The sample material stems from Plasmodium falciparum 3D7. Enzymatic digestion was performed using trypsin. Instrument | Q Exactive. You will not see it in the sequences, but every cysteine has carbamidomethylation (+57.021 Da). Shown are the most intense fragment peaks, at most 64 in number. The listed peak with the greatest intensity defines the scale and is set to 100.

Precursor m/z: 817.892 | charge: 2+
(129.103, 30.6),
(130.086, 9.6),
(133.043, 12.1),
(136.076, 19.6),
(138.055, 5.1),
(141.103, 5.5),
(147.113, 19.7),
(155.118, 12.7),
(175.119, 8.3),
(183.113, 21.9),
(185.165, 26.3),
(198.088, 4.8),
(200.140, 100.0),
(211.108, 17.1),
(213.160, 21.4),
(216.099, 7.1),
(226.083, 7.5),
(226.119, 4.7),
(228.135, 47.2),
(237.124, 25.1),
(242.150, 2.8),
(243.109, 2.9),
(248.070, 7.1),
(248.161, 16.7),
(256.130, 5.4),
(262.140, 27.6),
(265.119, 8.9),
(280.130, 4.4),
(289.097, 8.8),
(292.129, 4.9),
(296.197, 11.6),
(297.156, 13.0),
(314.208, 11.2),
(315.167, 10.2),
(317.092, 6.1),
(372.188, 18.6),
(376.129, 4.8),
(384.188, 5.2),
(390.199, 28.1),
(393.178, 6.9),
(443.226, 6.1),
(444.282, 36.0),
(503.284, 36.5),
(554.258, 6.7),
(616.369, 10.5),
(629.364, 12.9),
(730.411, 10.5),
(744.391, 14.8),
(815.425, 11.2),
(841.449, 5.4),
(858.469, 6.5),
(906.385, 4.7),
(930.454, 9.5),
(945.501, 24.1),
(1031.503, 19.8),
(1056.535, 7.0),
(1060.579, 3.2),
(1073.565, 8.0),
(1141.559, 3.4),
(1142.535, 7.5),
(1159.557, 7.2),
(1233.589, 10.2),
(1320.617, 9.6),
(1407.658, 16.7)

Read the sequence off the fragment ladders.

In neutral form, the 2+ precursor at m/z 817.892 has a mass of 1633.769 Da.

y series | from C-terminus | start H2O + H+ (19.018):
y1 147.113: +128.095 = K
y2 262.140: +115.027 = D
y3 390.199: +128.059 = Q
y4 503.284: +113.085 = L/I
y5 616.369: +113.085 = L/I
y6 730.411: +114.042 = N
y7 858.469: +128.058 = Q
y8 945.501: +87.032 = S
y9 1073.565: +128.064 = Q
y10 1233.589: +160.024 = C(+57.02)
y11 1320.617: +87.028 = S
y12 1407.658: +87.041 = S
The last y ion falls 227.12 short of MH+, which corresponds to possibly A + R, or L/I + N, or Q + V (order not shown)

From the N-terminus, the b series, with one proton (1.007) as its origin:
b2 228.135: +227.128 = possibly A + R, or L/I + N, or Q + V (order not shown)
b3 315.167: +87.032 = S

Result: [gap 227.128]SSCQSQNLLQDK, incomplete where a mass is shown. Leu and Ile weigh the same, so both are written L.

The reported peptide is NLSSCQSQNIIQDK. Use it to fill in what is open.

NL accounts for the 227.128 gap (calc. 227.127).
Calculated mass 1633.773 Da; observed 1633.769 Da.

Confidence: 99%
Fragment matches: 129.103 y1-H2O | 130.086 y1-NH3 | 133.043 Imm-C(cam) | 147.113 y1 | 198.088 int. QS-H2O | 200.140 a2 | 211.108 b2-NH3 | 216.099 int. QS | 228.135 b2 | 242.150 int. IQ | 243.109 int. QN | 248.070 int. SC | 262.140 y2 | 289.097 int. CQ | 297.156 b3-H2O | 315.167 b3 | 372.188 y3-H2O | 376.129 int. SCQ | 384.188 b4-H2O | 390.199 y3 | 443.226 int. SQNI | 503.284 y4 | 616.369 y5 | 730.411 y6 | 841.449 y7-NH3 | 858.469 y7 | 945.501 y8 | 1056.535 y9-NH3 | 1073.565 y9 | 1233.589 y10 | 1320.617 y11 | 1407.658 y12